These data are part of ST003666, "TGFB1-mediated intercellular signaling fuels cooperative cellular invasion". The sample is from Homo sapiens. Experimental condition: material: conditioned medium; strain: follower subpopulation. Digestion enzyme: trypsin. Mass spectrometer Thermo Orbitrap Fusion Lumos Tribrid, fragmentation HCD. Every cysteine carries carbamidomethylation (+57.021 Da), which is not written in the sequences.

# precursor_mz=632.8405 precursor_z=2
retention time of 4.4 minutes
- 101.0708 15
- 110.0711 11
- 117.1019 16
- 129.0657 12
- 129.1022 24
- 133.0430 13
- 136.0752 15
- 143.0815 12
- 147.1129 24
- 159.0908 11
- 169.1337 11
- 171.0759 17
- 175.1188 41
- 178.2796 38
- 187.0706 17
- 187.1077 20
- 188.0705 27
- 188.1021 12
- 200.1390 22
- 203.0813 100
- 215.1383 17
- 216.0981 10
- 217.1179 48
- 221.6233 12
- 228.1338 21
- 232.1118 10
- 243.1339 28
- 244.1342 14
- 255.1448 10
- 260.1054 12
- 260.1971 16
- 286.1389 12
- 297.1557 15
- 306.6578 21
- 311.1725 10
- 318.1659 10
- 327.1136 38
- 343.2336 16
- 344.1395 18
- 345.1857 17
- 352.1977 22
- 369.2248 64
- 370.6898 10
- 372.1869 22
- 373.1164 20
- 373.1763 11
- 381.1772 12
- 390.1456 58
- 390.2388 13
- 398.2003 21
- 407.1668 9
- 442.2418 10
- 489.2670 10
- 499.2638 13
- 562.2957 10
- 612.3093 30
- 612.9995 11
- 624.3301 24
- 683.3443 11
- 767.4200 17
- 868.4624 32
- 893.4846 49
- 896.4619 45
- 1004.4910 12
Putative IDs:
#1 NTRPLGQEPPR [firm, 99%]
Elemental formula: C53H89N19O17; Calculated mass: 1263.6684 Da; Precursor mass error: -1.5 ppm; Matched intensity: 26%; Bond coverage: 6 of 10; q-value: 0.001; Organism: Homo sapiens; Residues whose order the peaks leave open: N1-T2, P4-L5, G6-Q7
Assignments:
101.0708	Imm-Q
175.1188	y1
188.1021	a2
216.0981	b2
255.1448	y2-NH3
352.1977	y3-NH3
369.2248	y3
624.3301	precursor-NH3^2
683.3443	y6
767.4200	b7
868.4624	a8
893.4846	y8
896.4619	b8